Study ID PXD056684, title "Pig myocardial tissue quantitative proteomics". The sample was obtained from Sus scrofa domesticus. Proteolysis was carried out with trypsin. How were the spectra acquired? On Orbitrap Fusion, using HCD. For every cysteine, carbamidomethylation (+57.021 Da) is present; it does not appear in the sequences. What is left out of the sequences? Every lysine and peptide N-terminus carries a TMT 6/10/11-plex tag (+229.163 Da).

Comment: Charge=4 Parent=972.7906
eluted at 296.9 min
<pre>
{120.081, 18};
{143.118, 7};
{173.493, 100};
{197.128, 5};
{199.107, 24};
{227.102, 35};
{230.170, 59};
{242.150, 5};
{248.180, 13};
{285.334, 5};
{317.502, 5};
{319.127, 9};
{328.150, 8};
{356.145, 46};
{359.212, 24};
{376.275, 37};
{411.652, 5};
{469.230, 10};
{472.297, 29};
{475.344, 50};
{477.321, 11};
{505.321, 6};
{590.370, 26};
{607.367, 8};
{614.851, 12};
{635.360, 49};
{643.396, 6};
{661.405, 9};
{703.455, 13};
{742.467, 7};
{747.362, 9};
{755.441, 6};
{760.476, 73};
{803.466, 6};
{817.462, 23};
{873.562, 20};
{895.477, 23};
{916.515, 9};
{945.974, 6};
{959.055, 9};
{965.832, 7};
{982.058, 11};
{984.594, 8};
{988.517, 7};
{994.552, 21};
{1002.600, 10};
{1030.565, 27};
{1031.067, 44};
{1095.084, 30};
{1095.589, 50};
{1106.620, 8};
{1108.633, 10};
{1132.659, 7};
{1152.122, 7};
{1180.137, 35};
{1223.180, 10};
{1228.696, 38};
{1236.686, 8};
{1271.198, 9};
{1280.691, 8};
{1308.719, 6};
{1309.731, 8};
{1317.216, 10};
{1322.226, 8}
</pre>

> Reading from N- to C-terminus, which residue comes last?
Residue: valine (V).

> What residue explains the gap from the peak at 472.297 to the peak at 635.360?
The gap comes to 163.063. The residue that fits is tyrosine (Y), residue mass 163.063.

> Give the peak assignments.
475.344 = y2 | 590.370 = y3 | 703.455 = y4 | 760.476 = y5 | 873.562 = y6 | 1002.600 = y7 | 1228.696 = y9 | 614.851 = y9²⁺ | 359.212 = b1 | 472.297 = b2 | 635.360 = b3 | 895.477 = b5 | 994.552 = b6 | 817.462 = b11²⁺ | 916.515 = b13²⁺ | 1030.565 = b15²⁺ | 1095.084 = b16²⁺ | 1180.137 = b18²⁺ | 1236.686 = b19²⁺ | 742.467 = y5-H2O | 984.594 = y7-H2O | 1271.198 = b20-H2O²⁺ | 607.367 = a3 | 199.107 = internal PT | 227.102 = internal PE | 242.150 = internal IQ | 328.150 = internal TPE | 356.145 = internal PEE | 469.230 = internal PEEL | 643.396 = internal GLDK | 230.170 = tag ion | 1031.067 = b15²⁺ M+1 | 1095.589 = b16²⁺ M+1

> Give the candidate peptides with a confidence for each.
1) EIYPYVIQELRPTLN[+0.9840]ELGISTPEELGLDKV [0.95]